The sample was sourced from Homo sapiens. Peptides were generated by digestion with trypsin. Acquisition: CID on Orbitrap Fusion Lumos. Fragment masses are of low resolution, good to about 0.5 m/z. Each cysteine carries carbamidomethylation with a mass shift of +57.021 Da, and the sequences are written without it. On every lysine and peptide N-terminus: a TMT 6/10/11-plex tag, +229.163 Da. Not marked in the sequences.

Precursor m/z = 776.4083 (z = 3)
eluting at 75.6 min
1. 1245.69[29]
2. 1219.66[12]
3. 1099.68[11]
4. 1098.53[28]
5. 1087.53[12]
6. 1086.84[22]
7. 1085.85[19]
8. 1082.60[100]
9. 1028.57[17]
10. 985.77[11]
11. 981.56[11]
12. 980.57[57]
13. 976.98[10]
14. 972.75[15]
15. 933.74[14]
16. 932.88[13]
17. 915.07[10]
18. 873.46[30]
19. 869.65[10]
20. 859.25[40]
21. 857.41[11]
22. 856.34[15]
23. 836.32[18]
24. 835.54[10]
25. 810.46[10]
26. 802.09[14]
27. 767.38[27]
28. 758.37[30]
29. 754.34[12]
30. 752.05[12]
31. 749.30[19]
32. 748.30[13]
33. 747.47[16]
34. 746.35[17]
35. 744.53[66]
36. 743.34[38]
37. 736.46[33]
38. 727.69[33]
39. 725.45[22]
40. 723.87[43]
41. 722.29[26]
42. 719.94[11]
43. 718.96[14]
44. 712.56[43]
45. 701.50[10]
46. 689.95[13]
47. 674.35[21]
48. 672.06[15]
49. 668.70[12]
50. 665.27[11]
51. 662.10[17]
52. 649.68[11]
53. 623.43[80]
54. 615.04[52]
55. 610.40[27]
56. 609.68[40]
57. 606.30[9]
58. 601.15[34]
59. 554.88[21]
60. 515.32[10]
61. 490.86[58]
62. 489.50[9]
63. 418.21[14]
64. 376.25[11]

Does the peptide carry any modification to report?
Negative.

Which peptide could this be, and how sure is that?
KFMDQHPEMDFSK - 99%

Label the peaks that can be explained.
376.25: y1, 610.40: y3, 725.45: y4, 856.34: y5, 1082.60: y7, 1219.66: y8, 674.35: y9^2, 980.57: b4, 490.86: b4^2, 554.88: b5^2, 1245.69: b6, 623.43: b6^2, 672.06: b7^2, 736.46: b8^2, 802.09: b9^2, 859.25: b10^2, 932.88: b11^2, 981.56: b4 isotope

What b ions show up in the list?
b4, b5, b6, b7, b8, b9, b10 and b11.

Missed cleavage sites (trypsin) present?
Count: 1. Location: after K1.

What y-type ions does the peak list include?
y1, y3, y4, y5, y7, y8 and y9.

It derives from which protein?
Nuclear migration protein nudC (NUDC, Q9Y266), residues 315 to 327.